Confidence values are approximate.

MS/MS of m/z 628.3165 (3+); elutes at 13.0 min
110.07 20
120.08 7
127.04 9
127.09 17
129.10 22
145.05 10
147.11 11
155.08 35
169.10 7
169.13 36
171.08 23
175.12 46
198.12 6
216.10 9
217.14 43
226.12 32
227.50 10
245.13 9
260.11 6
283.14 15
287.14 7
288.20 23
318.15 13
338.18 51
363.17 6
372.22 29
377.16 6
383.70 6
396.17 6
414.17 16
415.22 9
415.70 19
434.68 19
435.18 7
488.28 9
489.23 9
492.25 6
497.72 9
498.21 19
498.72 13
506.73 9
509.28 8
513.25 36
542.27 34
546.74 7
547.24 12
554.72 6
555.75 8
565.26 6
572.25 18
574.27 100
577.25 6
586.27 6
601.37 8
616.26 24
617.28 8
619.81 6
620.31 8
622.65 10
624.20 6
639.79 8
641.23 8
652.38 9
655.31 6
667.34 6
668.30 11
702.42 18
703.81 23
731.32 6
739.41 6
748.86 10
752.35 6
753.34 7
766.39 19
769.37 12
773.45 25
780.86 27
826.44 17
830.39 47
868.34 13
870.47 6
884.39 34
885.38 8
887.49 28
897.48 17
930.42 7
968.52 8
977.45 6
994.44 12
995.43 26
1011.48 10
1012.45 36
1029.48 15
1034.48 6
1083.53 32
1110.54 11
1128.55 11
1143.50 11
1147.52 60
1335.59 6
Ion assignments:
mz,ion
175.12,y1
887.49,y8
773.45,y7
616.26,b6
288.20,y2
110.07,imm(H)
434.68,b8^2+
702.42,y6
868.34,b8
498.72,b9^2+
547.24,b10-NH3^2+
622.65,prec-NH3^3+
488.28,y4
601.37,y5
555.75,b10^2+
753.34,b7
546.74,b10-H2O^2+
870.47,y8-NH3
377.16,b7^2+
Ranked matches:
* GRSEADHDKNATIAELR (prob. 99%)
Formula: C76H127N27O29
Intensity explained: 19%
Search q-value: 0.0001
Protein match: Desmoplakin (DSP, E1BKT9)
Species: Bos taurus
Observed mass: 1881.928 Da
Order taken from the database: G1-D6, A14-E15

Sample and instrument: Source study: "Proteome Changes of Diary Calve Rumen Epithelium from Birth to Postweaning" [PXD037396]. Sample: Bos taurus. Rumen epithelium ground in liquid nitrogen, lysed in urea buffer, reduced, alkylated, acetone precipitated, trypsin digested and C18 desalted. Label-free nanoLC-MS/MS on a C18 column with a Q Exactive HF, data-dependent top-40 HCD. Digested with trypsin. The mass spectrometer used was Q Exactive HF, with HCD as the fragmentation method.